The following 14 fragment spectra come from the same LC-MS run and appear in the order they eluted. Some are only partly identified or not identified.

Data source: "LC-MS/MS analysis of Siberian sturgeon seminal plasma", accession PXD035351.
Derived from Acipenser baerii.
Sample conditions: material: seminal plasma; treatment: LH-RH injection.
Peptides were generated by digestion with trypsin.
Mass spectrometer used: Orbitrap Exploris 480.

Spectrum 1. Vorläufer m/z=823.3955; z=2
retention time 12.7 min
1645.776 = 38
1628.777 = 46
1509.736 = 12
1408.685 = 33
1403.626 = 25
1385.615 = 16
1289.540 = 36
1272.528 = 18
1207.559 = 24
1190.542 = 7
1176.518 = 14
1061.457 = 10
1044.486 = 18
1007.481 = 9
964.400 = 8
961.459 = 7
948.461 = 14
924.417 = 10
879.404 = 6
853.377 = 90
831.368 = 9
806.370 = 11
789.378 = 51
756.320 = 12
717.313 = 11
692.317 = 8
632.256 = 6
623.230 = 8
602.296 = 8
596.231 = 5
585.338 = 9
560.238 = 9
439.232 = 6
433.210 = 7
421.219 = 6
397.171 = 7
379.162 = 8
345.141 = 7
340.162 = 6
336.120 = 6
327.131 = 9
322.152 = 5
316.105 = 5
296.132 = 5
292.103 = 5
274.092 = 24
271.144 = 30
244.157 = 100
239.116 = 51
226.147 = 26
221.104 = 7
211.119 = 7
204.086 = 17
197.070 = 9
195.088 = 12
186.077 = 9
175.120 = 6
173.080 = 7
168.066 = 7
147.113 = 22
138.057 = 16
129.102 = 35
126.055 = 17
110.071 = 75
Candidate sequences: unassigned

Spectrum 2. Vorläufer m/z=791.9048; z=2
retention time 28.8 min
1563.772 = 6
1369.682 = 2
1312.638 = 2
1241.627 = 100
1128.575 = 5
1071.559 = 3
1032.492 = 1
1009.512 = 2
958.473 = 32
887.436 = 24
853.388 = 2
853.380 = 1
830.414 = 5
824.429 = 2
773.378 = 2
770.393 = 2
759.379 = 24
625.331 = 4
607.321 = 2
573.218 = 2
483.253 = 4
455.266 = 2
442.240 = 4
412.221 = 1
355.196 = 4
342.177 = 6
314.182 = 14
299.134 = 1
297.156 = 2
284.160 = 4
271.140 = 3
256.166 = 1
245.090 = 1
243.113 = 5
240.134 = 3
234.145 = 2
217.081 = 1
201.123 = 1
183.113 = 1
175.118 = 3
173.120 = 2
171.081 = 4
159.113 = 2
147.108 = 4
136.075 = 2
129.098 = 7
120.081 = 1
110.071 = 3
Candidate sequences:
* GGVGAP[+15.9949]GIAGAP[+15.9949]GFP[+15.9949]GPR (70%)
Peak annotations:
* 1241.627 = y13
* 958.473 = y10
* 759.379 = y7
* 887.436 = y9
* 314.182 = a5
* 342.177 = b5
* 1128.575 = y12
* 830.414 = y8
* 442.240 = y4
* 483.253 = int P[+15.9949]GIAGA
* 625.331 = b8
* 355.196 = int AP[+15.9949]GI
* 284.160 = int P[+15.9949]GI
* 1071.559 = y11
* 175.118 = y1
* 271.140 = b4
* 824.429 = b11
* 607.321 = b8-H2O
* 1369.682 = y15
* 412.221 = int P[+15.9949]GIAG
* 299.134 = int GAP[+15.9949]G
* 120.081 = imm. F

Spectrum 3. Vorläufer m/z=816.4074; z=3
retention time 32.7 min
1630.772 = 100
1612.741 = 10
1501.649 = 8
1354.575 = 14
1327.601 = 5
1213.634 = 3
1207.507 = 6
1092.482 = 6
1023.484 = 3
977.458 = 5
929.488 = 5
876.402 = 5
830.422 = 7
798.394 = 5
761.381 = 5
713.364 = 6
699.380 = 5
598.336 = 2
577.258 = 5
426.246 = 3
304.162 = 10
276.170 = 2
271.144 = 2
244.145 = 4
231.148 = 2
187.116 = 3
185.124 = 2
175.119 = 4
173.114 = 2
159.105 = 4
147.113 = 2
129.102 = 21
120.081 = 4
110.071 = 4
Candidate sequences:
* ADDKFMSVKPN[+0.9840]GQVVMTATPPGR (90%)
Peak annotations:
* 830.422 = y8
* 713.364 = y14^2
* 577.258 = b5
* 929.488 = y9
* 699.380 = y7
* 876.402 = b8-H2O
* 120.081 = imm. F
* 175.119 = y1
* 426.246 = y4
* 1213.634 = y12
* 598.336 = y6

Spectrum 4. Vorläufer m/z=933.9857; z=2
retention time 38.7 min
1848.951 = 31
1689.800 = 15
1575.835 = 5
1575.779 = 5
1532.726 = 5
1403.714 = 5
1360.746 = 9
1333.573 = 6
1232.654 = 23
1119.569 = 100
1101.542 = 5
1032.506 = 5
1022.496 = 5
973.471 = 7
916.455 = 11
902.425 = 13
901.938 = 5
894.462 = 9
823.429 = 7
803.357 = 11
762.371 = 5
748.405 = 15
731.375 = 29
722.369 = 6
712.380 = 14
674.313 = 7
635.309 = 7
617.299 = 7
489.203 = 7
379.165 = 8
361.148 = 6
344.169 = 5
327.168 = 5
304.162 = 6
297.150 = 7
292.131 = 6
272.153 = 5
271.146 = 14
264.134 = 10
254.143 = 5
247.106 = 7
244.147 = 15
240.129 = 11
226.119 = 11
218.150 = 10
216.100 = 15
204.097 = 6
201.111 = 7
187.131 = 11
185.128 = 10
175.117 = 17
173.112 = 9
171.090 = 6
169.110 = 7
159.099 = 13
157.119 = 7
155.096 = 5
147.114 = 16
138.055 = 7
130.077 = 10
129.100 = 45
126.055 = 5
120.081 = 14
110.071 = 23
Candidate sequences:
* QYSQKLPQATFEEVAK (99%)
Peak annotations:
* 1119.569 = y10
* 731.375 = b6-NH3
* 1232.654 = y11
* 147.114 = y1
* 748.405 = b6
* 216.100 = int SQ
* 120.081 = imm. F
* 226.119 = int PQ
* 264.134 = a2
* 218.150 = y2
* 894.462 = y8
* 1360.746 = y12
* 379.165 = b3
* 635.309 = b5
* 823.429 = y7
* 617.299 = b5-H2O
* 489.203 = b4-H2O
* 674.313 = int PQATFE
* 292.131 = b2
* 361.148 = b3-H2O
* 722.369 = y6
* 1403.714 = b12-H2O
* 1101.542 = y10-H2O
* 1532.726 = b13-H2O
* 1022.496 = y9
* 1575.835 = y14

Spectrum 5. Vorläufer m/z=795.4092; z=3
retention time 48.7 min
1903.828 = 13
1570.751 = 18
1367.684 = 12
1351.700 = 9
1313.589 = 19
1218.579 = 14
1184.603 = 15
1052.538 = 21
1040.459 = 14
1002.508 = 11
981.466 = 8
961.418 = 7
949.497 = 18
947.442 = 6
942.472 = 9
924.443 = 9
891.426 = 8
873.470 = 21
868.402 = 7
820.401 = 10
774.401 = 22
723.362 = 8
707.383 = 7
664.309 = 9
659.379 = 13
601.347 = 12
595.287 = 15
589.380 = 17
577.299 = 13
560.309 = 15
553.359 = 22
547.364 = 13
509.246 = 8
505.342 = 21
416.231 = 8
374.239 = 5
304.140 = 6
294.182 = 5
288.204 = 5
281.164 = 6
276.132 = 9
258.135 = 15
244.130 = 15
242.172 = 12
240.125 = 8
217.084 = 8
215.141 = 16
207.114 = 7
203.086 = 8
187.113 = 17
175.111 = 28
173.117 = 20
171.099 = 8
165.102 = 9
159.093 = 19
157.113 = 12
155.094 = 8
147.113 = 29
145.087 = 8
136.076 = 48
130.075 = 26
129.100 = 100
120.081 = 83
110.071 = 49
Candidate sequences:
* LKPGSTYSAFIDTEVDVGEVQK via the M+1 peak (90%)
Peak annotations:
* 120.081 = imm. F
* 136.076 = imm. Y
* 147.113 = y1
* 774.401 = y7
* 873.470 = y8
* 1052.538 = b10
* 560.309 = y5
* 1218.579 = y11
* 659.379 = y6
* 1002.508 = y9
* 891.426 = y16-H2O^2
* 374.239 = y3

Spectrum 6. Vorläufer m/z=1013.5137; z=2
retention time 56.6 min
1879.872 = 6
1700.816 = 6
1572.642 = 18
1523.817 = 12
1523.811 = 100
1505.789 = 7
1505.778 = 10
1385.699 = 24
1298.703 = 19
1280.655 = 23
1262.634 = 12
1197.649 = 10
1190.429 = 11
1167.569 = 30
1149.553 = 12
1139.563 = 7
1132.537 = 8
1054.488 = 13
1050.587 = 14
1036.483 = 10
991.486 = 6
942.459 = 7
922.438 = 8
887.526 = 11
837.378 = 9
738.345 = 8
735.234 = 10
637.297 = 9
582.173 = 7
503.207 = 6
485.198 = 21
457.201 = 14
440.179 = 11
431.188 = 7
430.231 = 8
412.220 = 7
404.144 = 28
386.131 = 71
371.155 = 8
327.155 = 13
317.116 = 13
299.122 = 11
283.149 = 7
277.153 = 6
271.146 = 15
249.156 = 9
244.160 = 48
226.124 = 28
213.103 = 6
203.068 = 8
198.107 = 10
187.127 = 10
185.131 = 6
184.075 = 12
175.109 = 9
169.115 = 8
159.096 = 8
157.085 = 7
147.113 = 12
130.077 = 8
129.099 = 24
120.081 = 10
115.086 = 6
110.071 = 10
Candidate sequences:
* SDNSVPQTFYTTTNLIPK (90%)
Peak annotations:
* 1523.811 = y13
* 386.131 = b4-H2O
* 404.144 = b4
* 485.198 = b5-H2O
* 1298.703 = y11
* 1050.587 = y9
* 147.113 = y1
* 887.526 = y8
* 1197.649 = y10
* 120.081 = imm. F
* 637.297 = int PQTFY
* 203.068 = b2
* 738.345 = int PQTFYT
* 430.231 = int TTNL
* 412.220 = int SVPQ
* 1505.789 = y13-H2O
* 1879.872 = b17
* 503.207 = b5

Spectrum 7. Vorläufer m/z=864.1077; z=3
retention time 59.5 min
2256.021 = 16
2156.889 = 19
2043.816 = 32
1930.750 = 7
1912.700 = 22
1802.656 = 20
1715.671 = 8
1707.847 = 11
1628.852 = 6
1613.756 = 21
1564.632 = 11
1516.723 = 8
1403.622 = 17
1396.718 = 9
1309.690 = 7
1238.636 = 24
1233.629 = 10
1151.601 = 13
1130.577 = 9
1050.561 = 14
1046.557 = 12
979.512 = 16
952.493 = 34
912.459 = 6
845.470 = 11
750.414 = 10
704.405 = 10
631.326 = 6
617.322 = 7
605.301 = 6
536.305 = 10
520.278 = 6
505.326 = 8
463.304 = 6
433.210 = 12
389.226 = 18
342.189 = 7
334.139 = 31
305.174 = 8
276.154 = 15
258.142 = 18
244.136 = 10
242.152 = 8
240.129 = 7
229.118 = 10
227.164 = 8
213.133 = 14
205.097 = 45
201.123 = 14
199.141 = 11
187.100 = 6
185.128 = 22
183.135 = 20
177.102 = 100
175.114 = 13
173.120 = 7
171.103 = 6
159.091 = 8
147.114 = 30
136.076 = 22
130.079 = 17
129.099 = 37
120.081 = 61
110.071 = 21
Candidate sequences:
* VIIHPDYNPTTYQNDIALIEMK via the M+2 peak (85%)
Peak annotations:
* 952.493 = b8
* 147.114 = y1
* 136.076 = imm. Y
* 110.071 = imm. H
* 1046.557 = y9
* 704.405 = y6
* 1233.629 = b11-H2O
* 617.322 = b11-H2O^2
* 463.304 = b4
* 520.278 = y4

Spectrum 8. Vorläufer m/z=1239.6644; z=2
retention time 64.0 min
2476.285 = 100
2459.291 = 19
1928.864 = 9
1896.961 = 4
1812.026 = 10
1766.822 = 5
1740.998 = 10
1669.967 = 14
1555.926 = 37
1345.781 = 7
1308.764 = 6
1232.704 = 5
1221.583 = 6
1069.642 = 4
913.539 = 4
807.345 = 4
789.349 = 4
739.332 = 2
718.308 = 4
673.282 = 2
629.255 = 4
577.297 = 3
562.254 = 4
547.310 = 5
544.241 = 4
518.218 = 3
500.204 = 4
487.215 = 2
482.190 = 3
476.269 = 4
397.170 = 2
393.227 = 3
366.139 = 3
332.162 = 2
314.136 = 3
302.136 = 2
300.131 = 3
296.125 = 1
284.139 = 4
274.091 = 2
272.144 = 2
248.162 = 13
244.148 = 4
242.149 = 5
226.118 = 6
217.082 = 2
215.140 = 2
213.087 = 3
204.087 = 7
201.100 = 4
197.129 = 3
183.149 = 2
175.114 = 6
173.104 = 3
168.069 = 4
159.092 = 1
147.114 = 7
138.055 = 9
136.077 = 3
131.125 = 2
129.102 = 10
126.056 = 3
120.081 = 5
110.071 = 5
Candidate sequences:
* EATESFAANPILYRPVAVALDTK via the M+2 peak (99%)
Peak annotations:
* 1555.926 = y14
* 1669.967 = y15
* 248.162 = y2
* 129.102 = y1-H2O
* 1740.998 = y16
* 1812.026 = y17
* 147.114 = y1
* 1345.781 = y12
* 120.081 = imm. F
* 547.310 = y5
* 242.149 = int AVA
* 1232.704 = y11
* 789.349 = b8-H2O
* 1069.642 = y10
* 500.204 = b5-H2O
* 807.345 = b8
* 718.308 = b7-H2O
* 913.539 = y9
* 476.269 = y4
* 518.218 = b5
* 136.077 = imm. Y
* 302.136 = b3

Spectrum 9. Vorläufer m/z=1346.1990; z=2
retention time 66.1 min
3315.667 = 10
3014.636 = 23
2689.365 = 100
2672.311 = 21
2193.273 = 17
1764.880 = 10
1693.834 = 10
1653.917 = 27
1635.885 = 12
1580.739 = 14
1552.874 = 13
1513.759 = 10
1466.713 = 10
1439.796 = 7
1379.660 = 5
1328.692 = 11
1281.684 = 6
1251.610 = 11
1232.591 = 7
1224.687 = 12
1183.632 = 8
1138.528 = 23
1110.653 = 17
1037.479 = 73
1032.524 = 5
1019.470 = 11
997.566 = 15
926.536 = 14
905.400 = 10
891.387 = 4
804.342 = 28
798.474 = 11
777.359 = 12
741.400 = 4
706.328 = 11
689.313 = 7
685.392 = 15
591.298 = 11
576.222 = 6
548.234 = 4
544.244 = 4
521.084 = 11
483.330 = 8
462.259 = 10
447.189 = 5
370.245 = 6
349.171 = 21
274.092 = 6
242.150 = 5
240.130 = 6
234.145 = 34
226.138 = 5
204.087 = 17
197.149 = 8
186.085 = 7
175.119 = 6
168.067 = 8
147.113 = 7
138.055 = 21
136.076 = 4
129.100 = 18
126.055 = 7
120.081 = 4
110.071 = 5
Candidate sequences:
* KQLLSDLQALNSQLTPYADELN[+0.9840]SK via the M+1 peak (90%)
Peak annotations:
* 1037.479 = y9
* 234.145 = y2
* 1653.917 = b15
* 1138.528 = y10
* 349.171 = y3
* 1110.653 = b10
* 997.566 = b9
* 685.392 = b6
* 1580.739 = y14
* 926.536 = b8
* 1552.874 = b14
* 1224.687 = b11
* 1635.885 = b15-H2O
* 777.359 = y7
* 1251.610 = y11
* 706.328 = y6
* 798.474 = b7
* 1019.470 = y9-H2O
* 591.298 = y5
* 462.259 = y4
* 1764.880 = y16
* 1466.713 = y13
* 1693.834 = y15
* 483.330 = b4
* 147.113 = y1
* 1439.796 = b13
* 689.313 = int PYADEL
* 370.245 = b3
* 240.130 = b2-NH3
* 447.189 = int PYAD
* 242.150 = int QL
* 1379.660 = y12
* 136.076 = imm. Y

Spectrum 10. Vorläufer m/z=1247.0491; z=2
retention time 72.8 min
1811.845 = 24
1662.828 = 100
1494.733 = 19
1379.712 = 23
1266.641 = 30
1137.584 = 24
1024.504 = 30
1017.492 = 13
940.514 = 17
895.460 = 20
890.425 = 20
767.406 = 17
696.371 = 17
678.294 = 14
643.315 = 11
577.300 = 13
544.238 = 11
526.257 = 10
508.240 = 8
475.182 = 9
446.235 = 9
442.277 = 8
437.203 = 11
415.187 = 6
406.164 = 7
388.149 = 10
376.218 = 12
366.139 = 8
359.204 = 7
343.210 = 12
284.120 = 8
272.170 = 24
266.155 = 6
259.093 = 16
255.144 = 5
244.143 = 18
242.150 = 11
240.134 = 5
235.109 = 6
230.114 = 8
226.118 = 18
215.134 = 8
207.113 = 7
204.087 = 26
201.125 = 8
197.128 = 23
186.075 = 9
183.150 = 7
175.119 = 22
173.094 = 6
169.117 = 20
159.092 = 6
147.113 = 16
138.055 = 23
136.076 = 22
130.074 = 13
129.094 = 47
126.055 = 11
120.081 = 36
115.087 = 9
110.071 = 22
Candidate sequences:
* EEFSSTC[+45.9877]PADLEIEQAYTSVAR via the M+1 peak (99%)
Peak annotations:
* 1662.828 = y15
* 120.081 = imm. F
* 1024.504 = y9
* 1266.641 = y11
* 1811.845 = y16
* 1137.584 = y10
* 1379.712 = y12
* 136.076 = imm. Y
* 175.119 = y1
* 895.460 = y8
* 1494.733 = y13
* 696.371 = y6
* 767.406 = y7
* 259.093 = b2
* 388.149 = b3-H2O
* 475.182 = b4-H2O
* 207.113 = int FS-CO
* 406.164 = b3
* 235.109 = int FS

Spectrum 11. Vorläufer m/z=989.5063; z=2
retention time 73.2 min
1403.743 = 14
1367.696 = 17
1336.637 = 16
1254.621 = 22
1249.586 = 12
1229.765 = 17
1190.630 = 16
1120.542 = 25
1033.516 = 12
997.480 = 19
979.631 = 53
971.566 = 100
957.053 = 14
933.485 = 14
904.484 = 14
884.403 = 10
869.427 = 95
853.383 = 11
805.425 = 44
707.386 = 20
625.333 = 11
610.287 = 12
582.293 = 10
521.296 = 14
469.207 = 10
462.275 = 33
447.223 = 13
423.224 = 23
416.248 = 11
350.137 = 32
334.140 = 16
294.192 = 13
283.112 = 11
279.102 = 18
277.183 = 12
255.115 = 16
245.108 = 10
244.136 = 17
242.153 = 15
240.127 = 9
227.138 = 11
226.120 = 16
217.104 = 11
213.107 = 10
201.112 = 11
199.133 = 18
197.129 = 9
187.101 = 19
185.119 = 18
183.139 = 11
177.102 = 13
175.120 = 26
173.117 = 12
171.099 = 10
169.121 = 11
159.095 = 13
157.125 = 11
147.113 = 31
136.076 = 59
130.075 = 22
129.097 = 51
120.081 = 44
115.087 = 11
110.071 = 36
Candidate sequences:
* YDAFLITNAVPM[+15.9949]YPAFK via the M+1 peak (90%)
* YDAFLITNAVP[+15.9949]MYPAFK via the M+1 peak (5%)
Peak annotations, assuming the first:
* 869.427 = y7
* 136.076 = imm. Y
* 805.425 = y14-H2O^2
* 120.081 = imm. F
* 462.275 = y4
* 350.137 = b3
* 147.113 = y1
* 1254.621 = y11
* 279.102 = b2
* 1367.696 = y12
* 1190.630 = y11-CH4SO
* 334.140 = int DAF
* 447.223 = int DAFL
* 610.287 = b5
* 625.333 = y5
* 582.293 = a5

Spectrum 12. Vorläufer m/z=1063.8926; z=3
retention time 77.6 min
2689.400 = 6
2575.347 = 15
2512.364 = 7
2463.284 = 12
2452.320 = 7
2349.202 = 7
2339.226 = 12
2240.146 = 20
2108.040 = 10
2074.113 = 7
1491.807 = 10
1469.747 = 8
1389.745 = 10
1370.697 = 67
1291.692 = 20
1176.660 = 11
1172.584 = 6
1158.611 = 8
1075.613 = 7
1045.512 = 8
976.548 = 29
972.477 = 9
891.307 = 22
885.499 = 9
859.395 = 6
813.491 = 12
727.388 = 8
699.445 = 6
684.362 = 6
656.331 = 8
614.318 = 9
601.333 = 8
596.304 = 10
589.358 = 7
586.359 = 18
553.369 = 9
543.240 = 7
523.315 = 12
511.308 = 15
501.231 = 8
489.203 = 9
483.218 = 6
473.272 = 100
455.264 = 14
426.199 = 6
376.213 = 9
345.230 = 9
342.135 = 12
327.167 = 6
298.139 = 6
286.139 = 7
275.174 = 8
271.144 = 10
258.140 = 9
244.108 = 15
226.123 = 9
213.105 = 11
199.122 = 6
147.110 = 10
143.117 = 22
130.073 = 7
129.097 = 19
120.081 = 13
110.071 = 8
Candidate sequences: no confident match

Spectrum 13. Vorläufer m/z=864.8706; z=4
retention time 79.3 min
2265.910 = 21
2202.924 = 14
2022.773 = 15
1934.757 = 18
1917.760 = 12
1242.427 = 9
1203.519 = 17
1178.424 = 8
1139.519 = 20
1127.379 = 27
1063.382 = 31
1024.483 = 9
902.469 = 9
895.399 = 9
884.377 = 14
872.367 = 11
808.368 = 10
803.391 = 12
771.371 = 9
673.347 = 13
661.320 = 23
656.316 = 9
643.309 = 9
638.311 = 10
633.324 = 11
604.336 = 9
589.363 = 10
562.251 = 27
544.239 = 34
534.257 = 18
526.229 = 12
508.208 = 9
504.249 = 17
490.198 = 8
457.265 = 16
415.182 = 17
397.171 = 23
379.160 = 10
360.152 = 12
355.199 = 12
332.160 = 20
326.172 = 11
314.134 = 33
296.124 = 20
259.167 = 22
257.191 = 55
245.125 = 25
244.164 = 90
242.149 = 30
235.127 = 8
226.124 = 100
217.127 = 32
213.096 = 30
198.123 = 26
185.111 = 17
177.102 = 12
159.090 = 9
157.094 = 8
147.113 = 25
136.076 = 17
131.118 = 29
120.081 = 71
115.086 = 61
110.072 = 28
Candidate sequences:
* IQPDTTFVPQPFSPDM[+15.9949]FHLDPDM[+15.9949]C[+45.9877]DMEPK (30%)
Peak annotations:
* 244.164 = y2
* 120.081 = imm. F
* 544.239 = int PFSPD
* 314.134 = int PDT
* 1063.382 = y9-CH4SO
* 242.149 = b2
* 110.072 = imm. H
* 1127.379 = y9
* 562.251 = int PDTTF
* 147.113 = y1
* 661.320 = int PDTTFV
* 332.160 = int PFS
* 296.124 = int PDT-H2O
* 504.249 = y4
* 415.182 = int PDTT
* 803.391 = b7
* 355.199 = y3-H2O
* 326.172 = int LDP
* 638.311 = b6-H2O
* 1242.427 = y10
* 656.316 = b6
* 902.469 = b8

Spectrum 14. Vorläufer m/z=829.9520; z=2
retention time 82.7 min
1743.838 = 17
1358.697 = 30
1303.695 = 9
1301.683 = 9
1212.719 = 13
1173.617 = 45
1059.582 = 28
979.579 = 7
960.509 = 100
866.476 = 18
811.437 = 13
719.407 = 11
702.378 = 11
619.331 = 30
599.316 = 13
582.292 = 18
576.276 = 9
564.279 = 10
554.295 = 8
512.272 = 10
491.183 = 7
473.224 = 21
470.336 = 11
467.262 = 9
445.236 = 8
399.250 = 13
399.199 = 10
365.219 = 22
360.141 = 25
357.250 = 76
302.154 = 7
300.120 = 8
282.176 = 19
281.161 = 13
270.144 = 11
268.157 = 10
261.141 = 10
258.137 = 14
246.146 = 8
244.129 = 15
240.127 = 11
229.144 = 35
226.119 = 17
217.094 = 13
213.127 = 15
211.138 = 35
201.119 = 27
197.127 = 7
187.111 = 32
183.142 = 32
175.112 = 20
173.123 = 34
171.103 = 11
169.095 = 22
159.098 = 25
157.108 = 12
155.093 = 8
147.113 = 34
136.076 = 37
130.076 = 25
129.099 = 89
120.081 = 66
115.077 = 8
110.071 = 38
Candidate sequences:
* VSLGQNVMPIC[+45.9877]LPLK via the M+1 peak (99%)
Peak annotations:
* 960.509 = y8
* 357.250 = y3
* 1173.617 = y10
* 147.113 = y1
* 187.111 = b2
* 619.331 = y5
* 1358.697 = y12
* 1059.582 = y9
* 360.141 = int PIC[+45.9877]
* 169.095 = b2-H2O
* 473.224 = int PIC[+45.9877]L
* 582.292 = b6-NH3
* 599.316 = b6
* 470.336 = y4
* 399.199 = int GQNV
* 1301.683 = y11
* 467.262 = b5-H2O
* 491.183 = int MPIC[+45.9877]